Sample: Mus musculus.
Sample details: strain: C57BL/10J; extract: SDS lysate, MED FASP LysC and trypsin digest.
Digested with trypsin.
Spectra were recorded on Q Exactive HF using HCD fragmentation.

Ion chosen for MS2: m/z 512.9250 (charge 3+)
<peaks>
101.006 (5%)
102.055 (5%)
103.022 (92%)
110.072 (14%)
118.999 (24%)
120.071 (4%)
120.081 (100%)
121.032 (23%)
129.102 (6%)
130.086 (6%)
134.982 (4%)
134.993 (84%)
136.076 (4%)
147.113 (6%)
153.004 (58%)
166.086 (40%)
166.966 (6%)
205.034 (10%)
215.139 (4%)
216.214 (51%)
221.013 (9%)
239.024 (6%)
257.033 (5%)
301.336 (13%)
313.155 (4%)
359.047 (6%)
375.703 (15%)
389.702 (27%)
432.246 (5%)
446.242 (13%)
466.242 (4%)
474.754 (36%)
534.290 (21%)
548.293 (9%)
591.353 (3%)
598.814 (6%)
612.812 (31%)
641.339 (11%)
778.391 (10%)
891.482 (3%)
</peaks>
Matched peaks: 166.086: y1 +F, 313.155: y2 +F, 641.339: b6, 778.391: b7 +H, 389.702: b7^2+, 891.482: b8 +L, 446.242: b8^2+, 474.754: b9^2+ +G, 548.293: b10^2+ +F, 612.812: b11^2+ +E, 466.242: b9-17^2+, 102.055: imm(E), 110.072: imm(H), 120.081: imm(F)
Best hit: GRQLADHLGFEFF
Match confidence: secure
Theoretical neutral mass: 1535.7521 Da; Precursor mass error: +0.7 ppm; Backbone bonds with an ion: 7 of 12; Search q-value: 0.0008; Source protein: Ras-related protein Rab-3A (Rab3a, P63011); Location: 150-162; Protein's organism: Mus musculus; Measured neutral mass: 1535.753 Da; Specificity: one end was not made by the enzyme; Residues whose order the peaks leave open: G1-D6